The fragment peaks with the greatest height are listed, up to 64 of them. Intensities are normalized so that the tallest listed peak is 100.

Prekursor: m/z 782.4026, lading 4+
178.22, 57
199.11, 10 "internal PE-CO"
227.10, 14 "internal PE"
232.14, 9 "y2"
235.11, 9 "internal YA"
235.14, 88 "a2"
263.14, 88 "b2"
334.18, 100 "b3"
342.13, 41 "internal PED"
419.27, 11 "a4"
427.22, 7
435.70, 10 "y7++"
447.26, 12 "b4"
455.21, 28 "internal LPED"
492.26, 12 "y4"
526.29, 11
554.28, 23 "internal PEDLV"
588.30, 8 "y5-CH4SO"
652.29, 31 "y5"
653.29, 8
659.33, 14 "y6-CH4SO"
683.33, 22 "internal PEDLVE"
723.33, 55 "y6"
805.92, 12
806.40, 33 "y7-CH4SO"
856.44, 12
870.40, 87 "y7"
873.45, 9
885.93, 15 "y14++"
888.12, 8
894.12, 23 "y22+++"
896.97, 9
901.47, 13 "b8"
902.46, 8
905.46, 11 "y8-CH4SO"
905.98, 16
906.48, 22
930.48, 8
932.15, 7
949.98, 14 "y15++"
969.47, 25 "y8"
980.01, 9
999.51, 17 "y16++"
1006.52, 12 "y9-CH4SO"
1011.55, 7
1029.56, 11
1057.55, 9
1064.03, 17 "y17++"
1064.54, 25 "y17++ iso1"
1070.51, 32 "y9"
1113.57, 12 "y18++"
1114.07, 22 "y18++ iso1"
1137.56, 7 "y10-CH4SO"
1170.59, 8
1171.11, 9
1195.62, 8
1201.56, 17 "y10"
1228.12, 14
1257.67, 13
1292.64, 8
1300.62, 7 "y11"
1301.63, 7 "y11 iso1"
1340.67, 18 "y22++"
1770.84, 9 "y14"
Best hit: VYALPEDLVEVKPK(gg)MVMTVFAC(cam)LM(ox)GR (very likely)
Formula: C139H228N34O39S4
Calculated monoisotopic mass: 3125.5786 Da
Mass error: +0.9 ppm
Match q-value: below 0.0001
Source protein: Plastin-3 (PLS3, P13797)
Observed mass: 3125.581 Da

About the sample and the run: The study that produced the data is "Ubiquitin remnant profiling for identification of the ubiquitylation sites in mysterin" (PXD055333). The sample analysed here came from Homo sapiens. The sample: strain: HEK293T; material: cells; genotype: mysterin wild type overexpression; extract: K-ε-GG ubiquitin remnant peptide enrichment. The protease used was trypsin. Data were collected with HCD fragmentation on Orbitrap Fusion Lumos.